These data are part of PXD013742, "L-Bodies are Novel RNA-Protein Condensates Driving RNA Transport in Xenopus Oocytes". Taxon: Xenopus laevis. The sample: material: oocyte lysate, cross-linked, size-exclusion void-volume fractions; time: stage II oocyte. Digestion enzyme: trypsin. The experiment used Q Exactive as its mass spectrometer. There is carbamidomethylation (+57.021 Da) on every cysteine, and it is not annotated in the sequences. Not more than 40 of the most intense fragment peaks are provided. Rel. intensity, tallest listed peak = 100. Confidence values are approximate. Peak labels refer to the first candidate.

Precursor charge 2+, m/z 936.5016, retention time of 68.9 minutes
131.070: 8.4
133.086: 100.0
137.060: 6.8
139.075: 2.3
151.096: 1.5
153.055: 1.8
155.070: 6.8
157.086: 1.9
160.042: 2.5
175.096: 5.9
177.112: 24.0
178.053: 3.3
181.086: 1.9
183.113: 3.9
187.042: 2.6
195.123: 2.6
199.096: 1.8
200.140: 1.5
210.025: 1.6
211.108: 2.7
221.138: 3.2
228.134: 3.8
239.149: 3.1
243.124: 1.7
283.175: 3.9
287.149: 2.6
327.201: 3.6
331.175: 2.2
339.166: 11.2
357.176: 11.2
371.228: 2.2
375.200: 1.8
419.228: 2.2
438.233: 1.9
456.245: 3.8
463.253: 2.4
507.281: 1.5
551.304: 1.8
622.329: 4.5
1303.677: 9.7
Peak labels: 622.329: y5, 1303.677: y11, 357.176: b3, 456.245: b4, 211.108: b2-H2O, 339.166: b3-H2O, 438.233: b4-H2O
Peptide call: EVQVIPWVLADSNFVR [0.90]
Mods: none; Mass error: -2.9 ppm; Intensity explained: 17%; Backbone bonds with an ion: 4 of 15; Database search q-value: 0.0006; Precursor neutral mass: 1870.989 Da; Order not shown by the fragments: E1-Q3, P6-D11, S12-R16